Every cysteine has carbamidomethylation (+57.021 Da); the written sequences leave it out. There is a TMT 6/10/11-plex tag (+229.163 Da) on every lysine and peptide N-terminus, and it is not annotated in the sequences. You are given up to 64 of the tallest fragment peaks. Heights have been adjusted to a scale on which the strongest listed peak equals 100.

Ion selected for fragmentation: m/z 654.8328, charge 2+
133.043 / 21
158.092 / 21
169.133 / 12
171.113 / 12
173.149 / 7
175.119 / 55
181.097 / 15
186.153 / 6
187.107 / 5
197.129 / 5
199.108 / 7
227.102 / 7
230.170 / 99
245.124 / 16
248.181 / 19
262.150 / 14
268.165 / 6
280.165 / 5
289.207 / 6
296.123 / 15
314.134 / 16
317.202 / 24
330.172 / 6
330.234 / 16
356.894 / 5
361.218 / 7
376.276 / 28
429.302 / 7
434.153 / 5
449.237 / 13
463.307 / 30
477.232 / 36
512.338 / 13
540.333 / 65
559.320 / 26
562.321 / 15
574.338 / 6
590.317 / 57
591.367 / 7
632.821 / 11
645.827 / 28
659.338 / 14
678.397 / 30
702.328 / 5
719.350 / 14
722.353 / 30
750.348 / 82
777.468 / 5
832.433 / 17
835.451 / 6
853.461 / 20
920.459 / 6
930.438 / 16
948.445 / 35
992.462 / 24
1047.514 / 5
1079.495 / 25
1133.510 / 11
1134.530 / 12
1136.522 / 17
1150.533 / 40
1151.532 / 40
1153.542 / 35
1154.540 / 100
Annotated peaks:
133.043	imm. C(cam)
158.092	y(1)-17
175.119	y(1)
230.170	whole tag
245.124	y(2)-17
262.150	y(2)
280.165	y(5)^2
289.207	a(1)
317.202	b(1)
361.218	y(3)
434.153	int. CLC
449.237	a(2)
477.232	b(2)
559.320	y(5)
562.321	a(3)
590.317	b(3)
645.827	precursor-18^2
702.328	y(6)-17
719.350	y(6)
722.353	a(4)
750.348	b(4)
832.433	y(7)
930.438	b(6)-18
948.445	b(6)
992.462	y(8)
1047.514	b(7)
Candidate sequences:
#1 SCLCPTVSR (high)
Elemental formula: C50[13C]4H94N15[15N]O17S2; Calculated monoisotopic mass: 1307.6529 Da; Bond coverage: 7 of 8; Protein: Glycerophosphocholine phosphodiesterase GPCPD1 (GPCPD1, Q9NPB8); Protein's organism: Homo sapiens; Order not shown by the fragments: P5-T6

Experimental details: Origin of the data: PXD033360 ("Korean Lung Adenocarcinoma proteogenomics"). The sample was taken from Homo sapiens. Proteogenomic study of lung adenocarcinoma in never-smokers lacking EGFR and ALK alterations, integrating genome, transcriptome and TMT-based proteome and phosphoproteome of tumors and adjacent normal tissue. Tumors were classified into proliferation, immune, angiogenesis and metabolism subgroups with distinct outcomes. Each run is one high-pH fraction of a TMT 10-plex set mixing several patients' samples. Sample conditions: material: lung tissue; clinical group: never-smoker lung adenocarcinoma without EGFR or ALK alteration; extract: tryptic peptides, high-pH reversed-phase fraction, global proteome; fraction: 18. Proteolysis: trypsin. Instrument: Q Exactive, HCD.